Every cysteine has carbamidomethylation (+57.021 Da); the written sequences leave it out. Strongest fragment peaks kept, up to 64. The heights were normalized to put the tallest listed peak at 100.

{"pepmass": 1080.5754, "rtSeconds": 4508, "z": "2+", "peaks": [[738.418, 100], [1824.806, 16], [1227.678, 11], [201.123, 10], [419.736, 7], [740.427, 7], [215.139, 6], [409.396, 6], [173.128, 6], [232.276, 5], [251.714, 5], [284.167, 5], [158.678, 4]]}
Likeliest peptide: SIITTTTNTSTSTIPSFFLK
Probability: 0.60
Neutral mass: 2159.136 Da
Peaks accounted for: 173.128: a2, 201.123: b2, 215.139: int. IT, 738.418: y6, 1227.678: y11

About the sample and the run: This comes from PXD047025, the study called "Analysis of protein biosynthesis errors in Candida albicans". Sample from Candida albicans. The study develops mass spectrometry and bioinformatics pipelines to detect low-level amino acid misincorporation across the Candida albicans proteome. It compares a wild-type strain with an engineered strain that misincorporates leucine at high levels at CUG codons. Each lysate was split into 8 gel fractions, and the fractions were reinjected using exclusion lists. The sample: strain: T0; genotype: wild type; material: cells; medium: YPD; time: exponential phase (OD 1.0-1.5). Cleavage enzyme: trypsin. The mass spectrometer used for acquisition was Q Exactive.